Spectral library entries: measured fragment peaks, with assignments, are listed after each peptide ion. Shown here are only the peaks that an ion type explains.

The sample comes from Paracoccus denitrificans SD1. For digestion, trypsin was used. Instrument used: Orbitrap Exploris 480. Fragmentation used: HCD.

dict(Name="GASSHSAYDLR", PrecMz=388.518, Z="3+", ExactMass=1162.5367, peak_list=[
    (288.203,999,"y2"),
    (101.071,862,"a2"),
    (110.072,657,"H immonium"),
    (86.097,653,"L/I immonium"),
    (129.066,389,"b2"),
    (724.365,341,"y6"),
    (175.119,255,"y1"),
    (136.076,250,"Y immonium"),
    (518.245,211,"y9++"),
    (431.214,187,"y7++"),
    (225.098,167,"internal-SH"),
    (637.331,79,"y5"),
    (509.241,73,"y9-H2O++"),
    (474.731,55,"y8++"),
    (159.076,55,"internal-AS"),
    (566.291,55,"y4"),
    (294.120,48,"internal-SSH-H2O"),
    (312.130,47,"internal-SSH"),
    (112.088,39,"R-NH3 immonium"),
    (403.228,39,"y3")
])
P(correct): 99%

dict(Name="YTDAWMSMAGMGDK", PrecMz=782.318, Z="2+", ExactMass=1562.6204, peak_list=[
    (136.076,999,"Y immonium"),
    (927.373,857,"y9"),
    (796.332,631,"y8"),
    (380.145,456,"b3"),
    (1113.449,445,"y10"),
    (237.123,414,"a2"),
    (507.222,328,"y5"),
    (1299.509,313,"y12"),
    (265.118,248,"b2"),
    (578.259,246,"y6"),
    (159.092,238,"W immonium"),
    (362.133,232,"b3-H2O"),
    (709.304,177,"y7"),
    (451.182,159,"b4"),
    (147.113,159,"y1"),
    (1184.496,150,"y11"),
    (319.160,148,"y3"),
    (288.119,146,"internal-TDA"),
    (609.265,132,"a5"),
    (247.108,121,"b2-H2O"),
    (423.188,108,"a4"),
    (129.102,100,"y1-H2O"),
    (450.201,88,"y4"),
    (1400.569,85,"y13"),
    (258.124,71,"internal-AW"),
    (187.071,47,"internal-DA"),
    (130.086,42,"y1-NH3"),
    (373.149,40,"internal-DAW"),
    (217.082,37,"internal-TD"),
    (270.107,34,"internal-TDA-H2O"),
    (637.265,34,"b5")
])
P(correct): 99%

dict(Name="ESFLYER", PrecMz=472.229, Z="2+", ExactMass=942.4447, peak_list=[
    (86.097,999,"L/I immonium"),
    (120.081,860,"F immonium"),
    (467.225,676,"y3"),
    (136.076,432,"Y immonium"),
    (175.119,373,"y1"),
    (580.310,351,"y4"),
    (727.378,201,"y5"),
    (304.161,195,"y2"),
    (102.055,145,"a1"),
    (199.071,133,"b2-H2O"),
    (84.045,102,"E-H2O immonium"),
    (189.087,94,"a2"),
    (217.082,74,"b2"),
    (346.139,64,"b3-H2O"),
    (814.408,51,"y6"),
    (158.092,37,"y1-NH3"),
    (287.135,33,"y2-NH3"),
    (290.659,32,"y4++"),
    (112.088,29,"R-NH3 immonium")
])
P(correct): 99%

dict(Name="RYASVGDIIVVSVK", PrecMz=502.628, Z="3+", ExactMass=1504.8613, peak_list=[
    (749.357,999,"b7"),
    (531.350,513,"y5"),
    (644.434,433,"y6"),
    (862.441,262,"b8"),
    (432.281,261,"y4"),
    (478.240,216,"b4"),
    (333.214,206,"y3"),
    (185.165,180,"internal-IV-CO"),
    (147.113,164,"y1"),
    (129.102,123,"y1-H2O"),
    (577.309,113,"b5"),
    (136.076,111,"Y immonium"),
    (634.329,98,"b6"),
    (213.159,96,"internal-IV"),
    (130.086,89,"y1-NH3"),
    (246.182,86,"y2"),
    (199.180,84,"internal-II-CO"),
    (549.315,83,"a5"),
    (460.231,72,"b4-H2O"),
    (929.562,58,"y9"),
    (975.517,55,"b9"),
    (268.166,54,"internal-VVS-H2O"),
    (757.516,54,"y7"),
    (173.056,48,"internal-GD"),
    (227.175,47,"internal-II"),
    (159.113,47,"internal-SV-CO"),
    (187.108,45,"internal-SV"),
    (312.229,28,"internal-IVV"),
    (732.329,24,"b7-NH3"),
    (199.144,22,"internal-VV"),
    (286.176,21,"internal-VVS")
])
P(correct): 99%

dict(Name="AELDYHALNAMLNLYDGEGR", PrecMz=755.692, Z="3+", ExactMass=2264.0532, peak_list=[
    (696.294,999,"y6"),
    (923.421,636,"y8"),
    (1098.521,563,"b10"),
    (418.204,491,"y4"),
    (533.232,466,"y5"),
    (1229.563,356,"b11"),
    (809.379,313,"y7"),
    (1036.505,270,"y9"),
    (549.764,200,"b10++"),
    (201.087,172,"b2"),
    (1027.484,164,"b9"),
    (232.140,161,"y2"),
    (228.134,157,"internal-LN"),
    (906.394,136,"y8-NH3"),
    (173.092,130,"a2"),
    (913.441,121,"b8"),
    (1019.480,118,"y9-NH3"),
    (800.356,115,"b7"),
    (514.245,108,"b9++"),
    (200.139,107,"internal-LN-CO"),
    (729.323,83,"b6"),
    (1456.693,75,"b13"),
    (1342.645,68,"b12"),
    (1167.545,61,"y10"),
    (359.174,39,"internal-MLN"),
    (175.119,38,"y1"),
    (541.252,37,"b10-NH3++"),
    (1201.565,36,"a11"),
    (217.136,35,"internal-ML-CO"),
    (1150.513,30,"y10-NH3"),
    (701.325,29,"a6"),
    (615.284,28,"b11++"),
    (158.092,28,"y1-NH3"),
    (341.218,26,"internal-LNL"),
    (429.200,26,"b4"),
    (679.269,26,"y6-NH3"),
    (1081.497,24,"b10-NH3"),
    (772.357,24,"a7"),
    (215.114,22,"y2-NH3"),
    (245.132,22,"internal-ML")
])
P(correct): 99%